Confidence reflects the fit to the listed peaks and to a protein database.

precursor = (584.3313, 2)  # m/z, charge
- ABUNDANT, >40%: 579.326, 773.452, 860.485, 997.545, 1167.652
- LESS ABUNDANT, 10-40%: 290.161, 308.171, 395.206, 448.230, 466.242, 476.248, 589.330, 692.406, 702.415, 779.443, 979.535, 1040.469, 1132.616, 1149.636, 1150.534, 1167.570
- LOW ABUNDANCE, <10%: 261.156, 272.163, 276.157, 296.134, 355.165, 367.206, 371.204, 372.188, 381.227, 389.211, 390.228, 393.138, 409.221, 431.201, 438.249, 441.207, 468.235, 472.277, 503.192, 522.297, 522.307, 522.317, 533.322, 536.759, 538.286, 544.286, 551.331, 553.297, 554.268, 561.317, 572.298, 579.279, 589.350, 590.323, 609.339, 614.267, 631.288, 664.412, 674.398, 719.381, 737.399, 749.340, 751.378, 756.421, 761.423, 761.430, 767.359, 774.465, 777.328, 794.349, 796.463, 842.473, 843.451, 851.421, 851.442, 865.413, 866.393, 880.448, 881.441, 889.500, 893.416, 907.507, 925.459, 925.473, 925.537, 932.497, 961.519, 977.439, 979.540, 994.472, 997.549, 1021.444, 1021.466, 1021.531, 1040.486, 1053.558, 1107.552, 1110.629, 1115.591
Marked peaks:
ion	m/z
y2	261.156
internal-SAI	272.163
internal-HSA	296.134
b3	308.171
y3-H2O	371.204
y3-NH3	372.188
y3	389.211
b8^2+	390.228
b4	395.206
internal-LHSA	409.221
a5	438.249
b5-H2O	448.230
b5	466.242
y4	476.248
a6	551.331
b6-H2O	561.317
y5-NH3	572.298
b6	579.326
y5	589.330
a7	664.412
b7-H2O	674.398
b7	692.406
y6	702.415
y7-NH3	756.421
b8-H2O	761.430
y7	773.452
b8	779.443
y8-H2O	842.473
y8-NH3	843.451
y8	860.485
b9-H2O	889.500
b9	907.507
y9-H2O	979.535
y9	997.545
b10	1021.531
y10	1110.629
p	1167.652
Matches:
1) GLHSAIISQNK (prob. 99%)
Modified residues: none
Monoisotopic mass: 1166.6408 Da
Precursor error: +6.2 ppm
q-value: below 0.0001
Measured neutral mass: 1166.648 Da
Order not shown by the fragments: none

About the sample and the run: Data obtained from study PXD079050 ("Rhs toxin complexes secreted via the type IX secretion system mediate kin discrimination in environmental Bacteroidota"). organism=Chryseobacterium nematophagum. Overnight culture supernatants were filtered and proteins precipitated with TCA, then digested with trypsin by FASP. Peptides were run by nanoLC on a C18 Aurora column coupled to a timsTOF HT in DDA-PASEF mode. The sample: material: culture supernatant (secreted proteins); time: overnight culture; extract: TCA precipitation. Cleavage enzyme: trypsin. Spectrometer: timsTOF HT.